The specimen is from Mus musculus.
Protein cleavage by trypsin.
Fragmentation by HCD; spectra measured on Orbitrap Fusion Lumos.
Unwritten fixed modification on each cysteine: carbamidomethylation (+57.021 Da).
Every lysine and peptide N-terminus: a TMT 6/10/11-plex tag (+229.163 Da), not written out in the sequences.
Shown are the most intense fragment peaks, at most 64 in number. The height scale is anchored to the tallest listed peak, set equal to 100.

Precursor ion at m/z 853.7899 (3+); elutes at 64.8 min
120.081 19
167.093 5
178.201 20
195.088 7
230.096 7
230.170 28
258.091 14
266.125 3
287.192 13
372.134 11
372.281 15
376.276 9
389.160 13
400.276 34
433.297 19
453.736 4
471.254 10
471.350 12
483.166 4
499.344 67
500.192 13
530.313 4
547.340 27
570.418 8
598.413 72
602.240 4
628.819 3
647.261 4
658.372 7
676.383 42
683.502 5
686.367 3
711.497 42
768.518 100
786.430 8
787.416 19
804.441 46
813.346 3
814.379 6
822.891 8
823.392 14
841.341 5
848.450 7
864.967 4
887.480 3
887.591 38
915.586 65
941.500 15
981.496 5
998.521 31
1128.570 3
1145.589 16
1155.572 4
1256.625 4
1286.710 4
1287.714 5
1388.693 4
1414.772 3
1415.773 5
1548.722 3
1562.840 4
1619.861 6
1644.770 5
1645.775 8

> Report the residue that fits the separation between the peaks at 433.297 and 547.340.
The interval measures 114.043 and matches asparagine (N), residue mass 114.043.

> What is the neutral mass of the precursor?
With 1.00728 as the proton mass, (m/z − 1.00728) × 3 = 2558.348 Da.

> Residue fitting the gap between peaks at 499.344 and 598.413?
The observed gap, 99.069, agrees with the residue mass of valine (V), 99.068.

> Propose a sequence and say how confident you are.
GLVVLGFPCNQFGHQENGK
Certainty: 99%

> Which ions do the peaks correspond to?
  120.081 imm(F)
  167.093 internal GH-28
  195.088 internal GH
  230.096 internal PC-28
  230.170 intact tag
  258.091 internal PC
  266.125 internal HQ
  287.192 b1
  372.134 internal PCN
  372.281 a2
  376.276 y1
  400.276 b2
  433.297 y2
  471.254 y6^2+
  471.350 a3
  499.344 b3
  500.192 internal PCNQ
  530.313 y3-17
  547.340 y3
  570.418 a4
  598.413 b4
  628.819 y9-17^2+
  647.261 internal PCNQF
  658.372 y4-18
  676.383 y4
  683.502 a5
  711.497 b5
  768.518 b6
  786.430 y5-18
  787.416 y5-17
  804.441 y5
  814.379 y12-17^2+
  822.891 y12^2+
  823.392 y12^2+ 13C
  887.591 a7
  915.586 b7
  941.500 y6
  998.521 y7
  1128.570 y8-17
  1145.589 y8
  1256.625 y9-17
  1286.710 b10
  1287.714 b10 13C
  1414.772 b11
  1415.773 b11 13C
  1644.770 y12
  1645.775 y12 13C

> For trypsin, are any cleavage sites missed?
No missed sites.

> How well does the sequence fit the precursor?
m/z calculated: 853.7896. Resulting error: +0.4 ppm.

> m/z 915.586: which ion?
That peak, m/z 915.586, is b7: the first 7 residues (GLVVLGF), charge 1+.

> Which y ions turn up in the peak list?
y1, y2, y3, y4, y5, y6, y7, y8 and y12.